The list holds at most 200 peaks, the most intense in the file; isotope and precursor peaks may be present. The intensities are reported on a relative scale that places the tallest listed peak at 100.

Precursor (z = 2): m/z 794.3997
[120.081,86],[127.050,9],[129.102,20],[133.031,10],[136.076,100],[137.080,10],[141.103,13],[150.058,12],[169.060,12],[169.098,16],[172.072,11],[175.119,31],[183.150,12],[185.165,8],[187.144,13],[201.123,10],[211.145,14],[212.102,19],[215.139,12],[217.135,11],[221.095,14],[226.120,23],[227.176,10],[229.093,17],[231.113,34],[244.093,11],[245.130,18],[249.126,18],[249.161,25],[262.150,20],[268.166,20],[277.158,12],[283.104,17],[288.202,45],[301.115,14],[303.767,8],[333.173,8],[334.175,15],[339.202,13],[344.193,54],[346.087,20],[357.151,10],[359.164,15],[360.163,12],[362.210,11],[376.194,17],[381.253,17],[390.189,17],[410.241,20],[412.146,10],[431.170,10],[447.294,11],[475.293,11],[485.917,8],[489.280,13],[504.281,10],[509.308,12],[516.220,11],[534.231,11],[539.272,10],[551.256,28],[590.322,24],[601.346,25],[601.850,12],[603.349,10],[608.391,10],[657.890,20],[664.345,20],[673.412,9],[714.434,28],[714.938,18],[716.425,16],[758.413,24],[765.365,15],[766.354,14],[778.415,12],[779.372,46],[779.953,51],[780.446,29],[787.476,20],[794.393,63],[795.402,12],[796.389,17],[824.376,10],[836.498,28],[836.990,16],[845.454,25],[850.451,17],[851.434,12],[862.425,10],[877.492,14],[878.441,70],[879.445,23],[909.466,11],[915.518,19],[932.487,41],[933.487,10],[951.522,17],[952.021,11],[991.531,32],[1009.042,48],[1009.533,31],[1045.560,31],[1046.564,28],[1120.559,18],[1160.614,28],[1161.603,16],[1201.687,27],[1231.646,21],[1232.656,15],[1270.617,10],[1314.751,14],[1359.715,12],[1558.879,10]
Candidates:
1. NNQANMQALVTDLR (90%)
Mass error: +0.9 ppm
Intensity explained: 11%
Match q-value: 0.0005
Source protein: Propionyl CoA carboxylase beta subunit (lpg1827, Q5ZUH1)
Protein positions: 17-30
Organism: Legionella pneumophila
Precursor neutral mass: 1586.785 Da
Stretches of unproven order: N5-M6, T11-D12
Assigned peaks: 175.12 y1+ | 229.09 b2+ | 288.20 y2+ | 357.15 b3+ | 504.28 y4+ | 603.35 y5+ | 716.43 y6+ | 787.48 y7+ | 915.52 y8+ | 1160.61 y10+ | 1231.65 y11+ | 1232.66 y11+ 13C | 1359.72 y12+

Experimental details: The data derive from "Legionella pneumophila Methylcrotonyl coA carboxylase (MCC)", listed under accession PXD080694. Species in the dataset: Legionella pneumophila subsp. pneumophila and Legionella pneumophila subsp. pneumophila str. Philadelphia 1. Protease: trypsin. Mass spectrometer: Orbitrap Exploris 240.